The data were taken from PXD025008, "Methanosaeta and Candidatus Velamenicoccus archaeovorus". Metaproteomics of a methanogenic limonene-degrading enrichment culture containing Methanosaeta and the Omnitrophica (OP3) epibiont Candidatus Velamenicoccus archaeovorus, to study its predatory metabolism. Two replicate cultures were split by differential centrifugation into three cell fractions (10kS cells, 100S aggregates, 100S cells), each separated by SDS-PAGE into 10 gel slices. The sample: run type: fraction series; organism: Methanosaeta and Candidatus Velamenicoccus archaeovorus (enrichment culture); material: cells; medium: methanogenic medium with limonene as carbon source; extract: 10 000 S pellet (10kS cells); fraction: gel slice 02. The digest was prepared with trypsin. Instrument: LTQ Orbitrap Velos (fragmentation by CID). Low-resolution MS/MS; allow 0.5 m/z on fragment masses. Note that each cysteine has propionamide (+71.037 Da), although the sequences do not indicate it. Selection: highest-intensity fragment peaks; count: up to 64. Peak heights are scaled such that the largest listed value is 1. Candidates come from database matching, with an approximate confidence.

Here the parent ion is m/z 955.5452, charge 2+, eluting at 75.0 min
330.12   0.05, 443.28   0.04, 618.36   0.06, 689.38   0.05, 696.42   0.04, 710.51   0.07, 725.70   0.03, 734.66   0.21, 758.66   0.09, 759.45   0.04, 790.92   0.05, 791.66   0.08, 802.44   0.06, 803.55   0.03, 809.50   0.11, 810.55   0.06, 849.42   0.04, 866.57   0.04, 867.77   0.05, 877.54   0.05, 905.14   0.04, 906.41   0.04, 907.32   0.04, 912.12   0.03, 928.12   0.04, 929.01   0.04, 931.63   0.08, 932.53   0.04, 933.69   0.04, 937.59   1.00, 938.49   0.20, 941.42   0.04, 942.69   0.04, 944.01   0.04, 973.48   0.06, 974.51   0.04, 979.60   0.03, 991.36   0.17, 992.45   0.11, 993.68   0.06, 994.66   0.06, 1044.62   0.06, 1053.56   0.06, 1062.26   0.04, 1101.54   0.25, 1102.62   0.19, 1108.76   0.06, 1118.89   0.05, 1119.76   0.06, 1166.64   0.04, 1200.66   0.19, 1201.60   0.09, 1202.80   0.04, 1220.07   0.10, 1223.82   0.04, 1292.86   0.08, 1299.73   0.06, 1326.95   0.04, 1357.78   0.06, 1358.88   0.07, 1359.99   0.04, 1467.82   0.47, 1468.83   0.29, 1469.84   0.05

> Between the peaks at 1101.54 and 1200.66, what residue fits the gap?
The gap comes to 99.12. The residue that fits is valine (V), residue mass 99.07.

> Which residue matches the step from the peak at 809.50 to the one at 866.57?
The step is 57.07; glycine (G) has residue mass 57.02 and matches it.

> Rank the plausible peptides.
SLEIPAVVGLEIATEQIK (prob. 99%)

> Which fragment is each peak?
b3+ = 330.12 | b4+ = 443.28 | y5+ = 618.36 | y6+ = 689.38 | b7+ = 710.51 | y14++ = 734.66 | y7+ = 802.44 | y7+ iso1 = 803.55 | b8+ = 809.50 | b8+ iso1 = 810.55 | b9+ = 866.57 | y17++ = 912.12 | y8+ = 931.63 | y8+ iso1 = 932.53 | b10+ = 979.60 | y9+ = 1044.62 | y10+ = 1101.54 | y10+ iso1 = 1102.62 | b11+ = 1108.76 | y11+ = 1200.66 | y11+ iso1 = 1201.60 | b13+ = 1292.86 | y12+ = 1299.73 | y14+ = 1467.82 | y14+ iso1 = 1468.83

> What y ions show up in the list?
y5, y6, y7, y8, y9, y10, y11, y12, y14 and y17.